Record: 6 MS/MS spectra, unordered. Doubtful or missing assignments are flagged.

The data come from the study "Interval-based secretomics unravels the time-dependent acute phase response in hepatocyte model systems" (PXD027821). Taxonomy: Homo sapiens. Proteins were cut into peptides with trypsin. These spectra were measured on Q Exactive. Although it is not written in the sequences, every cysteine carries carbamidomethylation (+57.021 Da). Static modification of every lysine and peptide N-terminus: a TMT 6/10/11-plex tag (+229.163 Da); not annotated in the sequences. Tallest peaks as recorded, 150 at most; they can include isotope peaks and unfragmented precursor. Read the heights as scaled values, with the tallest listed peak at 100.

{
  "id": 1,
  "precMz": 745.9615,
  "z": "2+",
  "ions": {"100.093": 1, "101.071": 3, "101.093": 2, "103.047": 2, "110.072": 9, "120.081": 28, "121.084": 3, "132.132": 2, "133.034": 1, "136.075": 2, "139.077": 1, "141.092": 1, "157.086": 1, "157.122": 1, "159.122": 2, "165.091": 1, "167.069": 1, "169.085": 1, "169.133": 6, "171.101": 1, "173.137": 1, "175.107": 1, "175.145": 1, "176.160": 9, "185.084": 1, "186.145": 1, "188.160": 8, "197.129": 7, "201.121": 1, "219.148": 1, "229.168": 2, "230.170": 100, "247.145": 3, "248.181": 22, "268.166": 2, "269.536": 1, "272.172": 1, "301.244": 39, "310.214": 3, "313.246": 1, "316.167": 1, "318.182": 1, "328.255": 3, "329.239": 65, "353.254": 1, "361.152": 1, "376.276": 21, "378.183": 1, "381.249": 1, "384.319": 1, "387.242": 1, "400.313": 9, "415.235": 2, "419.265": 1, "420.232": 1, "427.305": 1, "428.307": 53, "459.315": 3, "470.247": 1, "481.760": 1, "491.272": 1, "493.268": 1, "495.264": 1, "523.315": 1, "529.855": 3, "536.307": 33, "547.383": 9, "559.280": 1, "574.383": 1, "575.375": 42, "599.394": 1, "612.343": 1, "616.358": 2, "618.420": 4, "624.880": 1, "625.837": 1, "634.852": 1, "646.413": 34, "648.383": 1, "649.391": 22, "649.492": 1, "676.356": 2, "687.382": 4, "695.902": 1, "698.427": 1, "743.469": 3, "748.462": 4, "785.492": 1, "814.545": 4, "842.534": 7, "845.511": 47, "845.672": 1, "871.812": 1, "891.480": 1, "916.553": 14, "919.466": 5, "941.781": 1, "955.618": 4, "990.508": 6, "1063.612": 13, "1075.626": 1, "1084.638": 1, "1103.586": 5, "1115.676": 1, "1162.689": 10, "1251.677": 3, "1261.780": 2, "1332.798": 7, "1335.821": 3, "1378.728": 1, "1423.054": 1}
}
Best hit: VVFAPVICK [confident, 99%]
Theoretical neutral mass: 1489.9096 Da; Residues whose order the peaks leave open: none
Peak identities: 376.276 [y1] | 536.307 [y2] | 649.391 [y3] | 748.462 [y4] | 845.511 [y5] | 916.553 [y6] | 1063.612 [y7] | 1162.689 [y8] | 329.239 [b1] | 428.307 [b2] | 575.375 [b3] | 646.413 [b4] | 743.469 [b5] | 842.534 [b6] | 955.618 [b7] | 301.244 [a1] | 400.313 [a2] | 547.383 [a3] | 618.420 [a4] | 814.545 [a6] | 169.133 [int(PV-CO)] | 197.129 [int(PV)] | 219.148 [int(VF-CO)] | 247.145 [int(VF)] | 268.166 [int(APV)] | 310.214 [int(PVI)] | 316.167 [int(FAP)] | 318.182 [int(VFA)] | 381.249 [int(APVI)] | 415.235 [int(VFAP)] | 120.081 [F immonium] | 230.170 [intact tag] | 121.084 [F immonium isotope]

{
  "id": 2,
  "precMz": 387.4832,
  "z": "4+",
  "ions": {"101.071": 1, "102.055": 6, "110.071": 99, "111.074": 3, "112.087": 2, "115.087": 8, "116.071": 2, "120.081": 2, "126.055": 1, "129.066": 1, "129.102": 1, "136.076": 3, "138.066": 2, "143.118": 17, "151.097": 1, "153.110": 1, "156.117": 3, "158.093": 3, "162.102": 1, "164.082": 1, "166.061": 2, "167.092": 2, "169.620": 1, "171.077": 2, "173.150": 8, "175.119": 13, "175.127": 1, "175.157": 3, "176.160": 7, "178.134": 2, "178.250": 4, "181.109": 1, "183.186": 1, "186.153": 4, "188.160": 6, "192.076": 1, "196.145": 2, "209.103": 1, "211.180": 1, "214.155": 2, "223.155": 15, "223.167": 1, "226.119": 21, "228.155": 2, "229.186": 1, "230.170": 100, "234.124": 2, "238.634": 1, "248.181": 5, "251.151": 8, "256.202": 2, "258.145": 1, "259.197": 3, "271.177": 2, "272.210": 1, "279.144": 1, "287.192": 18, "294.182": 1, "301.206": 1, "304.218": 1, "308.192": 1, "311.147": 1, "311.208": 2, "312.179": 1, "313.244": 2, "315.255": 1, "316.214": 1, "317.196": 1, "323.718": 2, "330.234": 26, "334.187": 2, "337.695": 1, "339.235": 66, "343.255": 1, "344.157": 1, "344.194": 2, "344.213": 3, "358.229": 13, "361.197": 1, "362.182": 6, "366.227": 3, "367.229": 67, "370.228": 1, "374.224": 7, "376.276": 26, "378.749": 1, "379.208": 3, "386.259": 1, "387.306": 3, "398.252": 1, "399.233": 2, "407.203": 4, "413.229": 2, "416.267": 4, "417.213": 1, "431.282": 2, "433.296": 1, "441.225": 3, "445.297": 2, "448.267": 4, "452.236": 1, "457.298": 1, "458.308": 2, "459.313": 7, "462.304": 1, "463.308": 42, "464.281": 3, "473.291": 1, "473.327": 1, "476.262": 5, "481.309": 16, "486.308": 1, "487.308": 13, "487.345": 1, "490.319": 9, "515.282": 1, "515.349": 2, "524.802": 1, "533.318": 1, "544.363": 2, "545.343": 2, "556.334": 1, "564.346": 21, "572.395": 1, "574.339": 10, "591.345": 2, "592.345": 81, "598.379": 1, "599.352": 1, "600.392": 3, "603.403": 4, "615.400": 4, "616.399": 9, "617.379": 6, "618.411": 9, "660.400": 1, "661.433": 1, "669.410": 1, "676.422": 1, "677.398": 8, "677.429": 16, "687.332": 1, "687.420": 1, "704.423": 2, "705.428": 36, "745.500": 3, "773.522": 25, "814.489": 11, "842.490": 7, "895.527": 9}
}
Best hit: HPQLHIESK [confident, 99%]
Theoretical neutral mass: 1545.9033 Da; Residues whose order the peaks leave open: I6-E7
Peak identities: 376.276 [y1] | 463.308 [y2] | 367.229 [b1] | 464.281 [b2] | 592.345 [b3] | 705.428 [b4] | 842.490 [b5] | 445.297 [y2-H2O] | 223.155 [y2-H2O++] | 533.318 [y7-H2O++] | 574.339 [b3-H2O] | 687.420 [b4-H2O] | 344.213 [b4-H2O++] | 413.229 [b5-NH3++] | 339.235 [a1] | 564.346 [a3] | 677.429 [a4] | 814.489 [a5] | 226.119 [int(PQ)] | 251.151 [int(LH)] | 379.208 [int(QLH)] | 476.262 [int(PQLH)] | 101.071 [Q immonium] | 102.055 [E immonium] | 110.071 [H immonium] | 230.170 [intact tag] | 111.074 [H immonium isotope]

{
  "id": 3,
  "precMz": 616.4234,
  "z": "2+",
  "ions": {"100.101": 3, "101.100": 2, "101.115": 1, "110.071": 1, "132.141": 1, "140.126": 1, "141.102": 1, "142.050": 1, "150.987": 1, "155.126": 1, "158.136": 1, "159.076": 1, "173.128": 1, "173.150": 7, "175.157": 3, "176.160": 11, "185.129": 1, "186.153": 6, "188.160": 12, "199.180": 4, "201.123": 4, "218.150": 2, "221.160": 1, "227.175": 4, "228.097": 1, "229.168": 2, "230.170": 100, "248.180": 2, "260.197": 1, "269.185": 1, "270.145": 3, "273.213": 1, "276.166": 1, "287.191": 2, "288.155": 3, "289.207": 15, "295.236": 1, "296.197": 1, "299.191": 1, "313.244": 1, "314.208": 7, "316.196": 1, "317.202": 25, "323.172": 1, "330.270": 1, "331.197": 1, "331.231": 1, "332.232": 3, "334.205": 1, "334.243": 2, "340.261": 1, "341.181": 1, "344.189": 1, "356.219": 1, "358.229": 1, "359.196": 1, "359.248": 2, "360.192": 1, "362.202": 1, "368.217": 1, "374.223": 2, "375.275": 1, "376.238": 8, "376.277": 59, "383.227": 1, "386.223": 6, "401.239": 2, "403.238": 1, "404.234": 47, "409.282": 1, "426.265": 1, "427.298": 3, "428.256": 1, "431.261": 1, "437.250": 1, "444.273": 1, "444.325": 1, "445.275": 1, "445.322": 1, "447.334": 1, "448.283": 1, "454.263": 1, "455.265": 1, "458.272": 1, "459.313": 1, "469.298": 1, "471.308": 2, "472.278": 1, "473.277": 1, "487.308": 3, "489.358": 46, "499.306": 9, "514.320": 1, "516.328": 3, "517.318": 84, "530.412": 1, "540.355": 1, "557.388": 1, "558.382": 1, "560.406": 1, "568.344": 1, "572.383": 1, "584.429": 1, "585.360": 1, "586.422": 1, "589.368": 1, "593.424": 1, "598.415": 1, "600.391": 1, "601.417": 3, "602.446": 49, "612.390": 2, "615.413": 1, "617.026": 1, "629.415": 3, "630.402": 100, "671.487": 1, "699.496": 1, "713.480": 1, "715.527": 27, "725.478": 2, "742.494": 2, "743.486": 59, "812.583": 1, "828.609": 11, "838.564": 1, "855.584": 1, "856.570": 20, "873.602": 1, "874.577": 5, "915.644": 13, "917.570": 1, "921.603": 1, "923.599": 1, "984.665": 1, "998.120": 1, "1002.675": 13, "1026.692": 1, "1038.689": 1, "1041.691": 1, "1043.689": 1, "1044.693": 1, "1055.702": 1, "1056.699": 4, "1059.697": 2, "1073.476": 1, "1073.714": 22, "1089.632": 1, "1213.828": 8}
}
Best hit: SSLIILK [leaning, 80%]; else SSILIIK [doubtful, 15%]
Leucine and isoleucine cannot be told apart here.
Peak identities, taking the likeliest candidate: 376.277 [y1] | 489.358 [y2] | 602.446 [y3] | 715.527 [y4] | 828.609 [y5] | 915.644 [y6] | 317.202 [b1] | 404.234 [b2] | 517.318 [b3] | 630.402 [b4] | 743.486 [b5] | 856.570 [b6] | 359.248 [y1-NH3] | 584.429 [y3-H2O] | 386.223 [b2-H2O] | 499.306 [b3-H2O] | 612.390 [b4-H2O] | 725.478 [b5-H2O] | 838.564 [b6-H2O] | 289.207 [a1] | 376.238 [a2] | 173.128 [int(SL-CO)] | 199.180 [int(LI-CO)] | 201.123 [int(SL)] | 227.175 [int(LI)] | 296.197 [int(SLI-H2O)] | 314.208 [int(SLI)] | 340.261 [int(LII)] | 230.170 [intact tag]

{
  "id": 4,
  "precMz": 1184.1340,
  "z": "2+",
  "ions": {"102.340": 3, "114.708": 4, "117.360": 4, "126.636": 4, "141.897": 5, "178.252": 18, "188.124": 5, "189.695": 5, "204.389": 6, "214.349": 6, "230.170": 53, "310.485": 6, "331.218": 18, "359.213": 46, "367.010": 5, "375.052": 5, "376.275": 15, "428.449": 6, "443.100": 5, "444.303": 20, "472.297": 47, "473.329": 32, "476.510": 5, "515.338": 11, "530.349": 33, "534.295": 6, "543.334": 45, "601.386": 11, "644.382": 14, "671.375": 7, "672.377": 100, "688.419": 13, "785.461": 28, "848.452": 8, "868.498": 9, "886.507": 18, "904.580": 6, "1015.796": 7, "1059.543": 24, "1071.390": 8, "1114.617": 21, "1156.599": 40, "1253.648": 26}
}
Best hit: ELAEITLDPPPNCSAGPK [confident, 99%]
Theoretical neutral mass: 2366.2557 Da; Residues whose order the peaks leave open: L7-D8, P11-N12
Peak identities: 376.275 [y1] | 473.329 [y2] | 530.349 [y3] | 601.386 [y4] | 688.419 [y5] | 848.452 [y6] | 1059.543 [y8] | 1156.599 [y9] | 1253.648 [y10] | 359.213 [b1] | 472.297 [b2] | 543.334 [b3] | 672.377 [b4] | 785.461 [b5] | 886.507 [b6] | 1114.617 [b8] | 868.498 [b6-H2O] | 331.218 [a1] | 444.303 [a2] | 515.338 [a3] | 644.382 [a4] | 230.170 [intact tag]

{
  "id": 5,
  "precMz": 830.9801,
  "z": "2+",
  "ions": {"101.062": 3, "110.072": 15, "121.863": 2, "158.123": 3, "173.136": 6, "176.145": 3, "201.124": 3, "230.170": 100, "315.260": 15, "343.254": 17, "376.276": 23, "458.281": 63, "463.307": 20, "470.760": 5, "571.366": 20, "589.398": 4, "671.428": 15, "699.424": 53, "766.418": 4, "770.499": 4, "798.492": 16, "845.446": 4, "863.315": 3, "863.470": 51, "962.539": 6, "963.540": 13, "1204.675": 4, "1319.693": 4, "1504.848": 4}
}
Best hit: IDLQVPSSESK [confident, 99%]
Theoretical neutral mass: 1659.9449 Da; Residues whose order the peaks leave open: S7-E9
Peak identities: 376.276 [y1] | 463.307 [y2] | 766.418 [y5] | 863.470 [y6] | 962.539 [y7] | 343.254 [b1] | 458.281 [b2] | 571.366 [b3] | 699.424 [b4] | 798.492 [b5] | 315.260 [a1] | 671.428 [a4] | 770.499 [a5] | 230.170 [intact tag]

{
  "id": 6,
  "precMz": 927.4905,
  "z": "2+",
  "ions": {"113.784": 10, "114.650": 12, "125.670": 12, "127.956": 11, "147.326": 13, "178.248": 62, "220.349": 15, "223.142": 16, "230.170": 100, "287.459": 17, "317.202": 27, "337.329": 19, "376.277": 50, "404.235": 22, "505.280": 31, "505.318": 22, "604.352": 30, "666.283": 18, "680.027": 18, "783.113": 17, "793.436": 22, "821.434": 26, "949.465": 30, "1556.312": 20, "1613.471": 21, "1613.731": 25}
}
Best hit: SSTVESEIASEEK [confident, 99%]
Theoretical neutral mass: 1852.9671 Da; Residues whose order the peaks leave open: E5-E7, I8-E11
Peak identities: 376.277 [y1] | 505.318 [y2] | 317.202 [b1] | 404.235 [b2] | 505.280 [b3] | 604.352 [b4] | 949.465 [b7] | 230.170 [intact tag]